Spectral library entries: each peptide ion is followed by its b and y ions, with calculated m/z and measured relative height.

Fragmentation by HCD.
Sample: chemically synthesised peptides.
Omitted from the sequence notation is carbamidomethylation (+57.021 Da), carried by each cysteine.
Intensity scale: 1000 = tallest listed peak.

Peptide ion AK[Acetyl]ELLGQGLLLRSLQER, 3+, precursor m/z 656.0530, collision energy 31
863.005=1000 "y15^2"
685.399=490 "y12^2"
798.483=480 "y14^2"
741.941=390 "y13^2"
242.150=180 "b2"
371.193=150 "b3"
484.277=50 "b4"
592.859=40 "y10^2"
656.888=40 "y11^2"
175.119=30 "y1"
507.806=10 "y8^2"
948.057=10 "y16^2"

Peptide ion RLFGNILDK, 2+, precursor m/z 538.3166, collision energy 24
929.520=1000 "b8"
814.493=910 "b7"
262.140=750 "y2"
701.409=590 "b6"
147.113=560 "y1"
588.325=250 "b5"
375.224=200 "y3"
351.208=60 "b6^2"
407.750=60 "b7^2"
919.525=60 "y8"
465.264=40 "b8^2"

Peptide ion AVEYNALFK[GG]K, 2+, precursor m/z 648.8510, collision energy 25
1126.589=1000 "y8"
997.547=990 "y7"
834.483=920 "y6"
171.113=850 "b2"
536.319=630 "y3"
720.440=580 "y5"
300.155=560 "b3"
563.798=540 "y8^2"
389.251=280 "y2"
648.299=220 "b6"
147.113=180 "y1"
613.332=160 "y9^2"
463.219=110 "b4"
1150.589=110 "b9"
577.262=100 "b5"
499.277=80 "y7^2"
761.383=80 "b7"
908.451=40 "b8"